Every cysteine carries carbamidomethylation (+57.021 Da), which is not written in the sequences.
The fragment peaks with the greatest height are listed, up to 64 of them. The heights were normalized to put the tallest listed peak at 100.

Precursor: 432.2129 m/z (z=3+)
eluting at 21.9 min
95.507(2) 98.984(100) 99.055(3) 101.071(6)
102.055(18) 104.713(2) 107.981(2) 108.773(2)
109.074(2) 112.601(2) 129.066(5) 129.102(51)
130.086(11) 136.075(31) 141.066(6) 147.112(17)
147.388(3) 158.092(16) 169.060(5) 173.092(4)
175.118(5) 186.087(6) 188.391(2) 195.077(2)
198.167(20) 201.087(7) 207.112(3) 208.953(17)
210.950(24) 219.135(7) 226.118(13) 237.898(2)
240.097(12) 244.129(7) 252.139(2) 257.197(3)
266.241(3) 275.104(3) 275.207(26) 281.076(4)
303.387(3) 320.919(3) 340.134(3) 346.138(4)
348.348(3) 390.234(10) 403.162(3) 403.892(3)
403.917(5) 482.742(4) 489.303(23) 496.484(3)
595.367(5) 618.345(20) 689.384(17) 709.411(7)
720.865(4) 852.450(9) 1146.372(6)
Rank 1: NAEQYAEVDKK (confidence 0.99)
Mods: none; Calculated monoisotopic mass: 1293.6201 Da; Cleavages seen: 8 of 10; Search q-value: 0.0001; Taxon: Schistosoma mansoni
Marked peaks: y1 (147.112), y2 (275.207), y3 (390.234), y4 (489.303), y5 (618.345), y6 (689.384), y7 (852.450), b2 (186.087), y1-H2O (129.102), y1-NH3 (130.086), y2-H2O (257.197), b2-NH3 (169.060), a2 (158.092), immonium Q (101.071), immonium E (102.055), immonium Y (136.075)

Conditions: Biological source: Schistosoma mansoni. The sample: material: esophageal fragment of adult worm; time: adult, 45 days after mouse infection. The enzyme used for digestion was trypsin. The mass spectrometer was Q Exactive HF.